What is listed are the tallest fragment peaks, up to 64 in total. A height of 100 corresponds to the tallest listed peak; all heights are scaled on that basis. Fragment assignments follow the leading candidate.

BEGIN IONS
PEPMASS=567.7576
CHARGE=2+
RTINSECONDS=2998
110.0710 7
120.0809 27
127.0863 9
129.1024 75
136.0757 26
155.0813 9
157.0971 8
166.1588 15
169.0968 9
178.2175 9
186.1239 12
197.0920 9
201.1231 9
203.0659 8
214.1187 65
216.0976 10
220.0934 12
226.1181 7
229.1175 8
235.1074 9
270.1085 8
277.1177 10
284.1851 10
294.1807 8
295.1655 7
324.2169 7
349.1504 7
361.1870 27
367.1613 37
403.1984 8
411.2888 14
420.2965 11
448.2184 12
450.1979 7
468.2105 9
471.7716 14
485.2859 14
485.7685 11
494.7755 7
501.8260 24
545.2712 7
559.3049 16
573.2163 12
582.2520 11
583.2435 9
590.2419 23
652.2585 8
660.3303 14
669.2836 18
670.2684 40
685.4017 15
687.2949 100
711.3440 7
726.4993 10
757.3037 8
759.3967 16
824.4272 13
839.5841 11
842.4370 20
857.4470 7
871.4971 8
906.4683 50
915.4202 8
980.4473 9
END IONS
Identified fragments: y7 = 687.2949, b2 = 214.1187, y7-17 = 670.2684, PPGD internal = 367.1613, immonium F = 120.0809, b3 = 361.1870, y6 = 590.2419, y7-18 = 669.2836, a2 = 186.1239, b4 = 448.2184, y2 = 220.0934, y6-17 = 573.2163, PPGDTN internal = 582.2520, b2-17 = 197.0920, PPGDT internal = 468.2105, y2-17 = 203.0659, y8-17 = 757.3037, b9 = 915.4202, PGD internal = 270.1085, NFS internal = 349.1504, b5 = 545.2712
Possible sequences:
  VNFSPPGDTNS (confidence 99%)
Precursor mass error: +1.5 ppm; Explained intensity: 44%; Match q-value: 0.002; From protein: Hydroxymethylglutaryl-CoA synthase, mitochondrial (HMGCS2, P54868); Residues: 474-484; Organism: Homo sapiens; Precursor neutral mass: 1133.501 Da; Order taken from the database: V1-N2, P6-T9, N10-S11

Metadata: Sample species: Homo sapiens. Sample details: extract: HLA-I bound peptides (immunoprecipitation). Enzyme: none (no digestion step). Spectra were recorded on Orbitrap Fusion Lumos using HCD fragmentation.